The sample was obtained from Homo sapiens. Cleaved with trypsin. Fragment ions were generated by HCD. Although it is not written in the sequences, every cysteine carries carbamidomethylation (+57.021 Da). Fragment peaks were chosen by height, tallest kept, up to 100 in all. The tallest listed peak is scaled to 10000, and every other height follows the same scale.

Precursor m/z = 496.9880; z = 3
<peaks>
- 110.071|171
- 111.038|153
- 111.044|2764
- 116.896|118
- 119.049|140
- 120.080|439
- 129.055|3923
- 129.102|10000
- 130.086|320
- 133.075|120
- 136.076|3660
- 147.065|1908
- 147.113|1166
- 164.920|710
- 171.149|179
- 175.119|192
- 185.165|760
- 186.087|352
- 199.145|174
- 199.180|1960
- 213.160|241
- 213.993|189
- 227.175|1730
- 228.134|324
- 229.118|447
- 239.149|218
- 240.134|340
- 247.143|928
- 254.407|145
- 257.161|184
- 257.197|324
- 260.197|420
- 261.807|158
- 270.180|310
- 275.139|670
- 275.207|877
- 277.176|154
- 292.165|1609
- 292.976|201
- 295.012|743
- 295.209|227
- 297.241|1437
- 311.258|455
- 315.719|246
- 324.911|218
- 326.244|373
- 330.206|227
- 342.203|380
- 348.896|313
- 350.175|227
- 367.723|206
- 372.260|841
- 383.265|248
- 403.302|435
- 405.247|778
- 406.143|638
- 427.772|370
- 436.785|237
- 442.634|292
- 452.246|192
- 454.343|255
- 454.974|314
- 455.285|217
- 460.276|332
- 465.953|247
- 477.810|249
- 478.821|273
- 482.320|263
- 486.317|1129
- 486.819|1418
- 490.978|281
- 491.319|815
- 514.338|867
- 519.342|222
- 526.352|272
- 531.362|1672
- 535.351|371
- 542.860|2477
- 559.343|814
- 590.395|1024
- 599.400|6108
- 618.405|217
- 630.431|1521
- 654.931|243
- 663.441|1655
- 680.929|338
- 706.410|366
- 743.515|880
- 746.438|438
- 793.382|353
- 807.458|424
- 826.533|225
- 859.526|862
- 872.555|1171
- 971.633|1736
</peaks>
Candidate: YKLLVELVQKKK (99%)
Calculated monoisotopic mass: 1487.9439 Da; Precursor mass error: -1.2 ppm; Organism: Homo sapiens; Observed mass: 1487.942 Da
Assignments:
129.102	y1-H2O
130.086	y1-NH3
136.076	imm. Y
147.113	y1
185.165	internal-LV-CO
199.180	internal-LL-CO
213.160	internal-LV
227.175	internal-LL
228.134	internal-VQ
229.118	internal-VE
257.161	internal-QK
257.197	y2-H2O
275.139	b2-NH3
275.207	y2
292.165	b2
315.719	y5 2+
326.244	internal-LLV
342.203	internal-LVE
372.260	y6 2+
403.302	y3
405.247	b3
427.772	y7-H2O 2+
436.785	y7 2+
442.634	y11 3+
455.285	internal-LLVE
477.810	y8-NH3 2+
486.317	y8 2+
490.978	parent-H2O 3+
491.319	parent-NH3 3+
514.338	y4-NH3
531.362	y4
542.860	y9 2+
590.395	y10-H2O 2+
599.400	y10 2+
630.431	y5
654.931	y11-NH3 2+
663.441	y11 2+
743.515	y6
746.438	b6
859.526	b7
872.555	y7
971.633	y8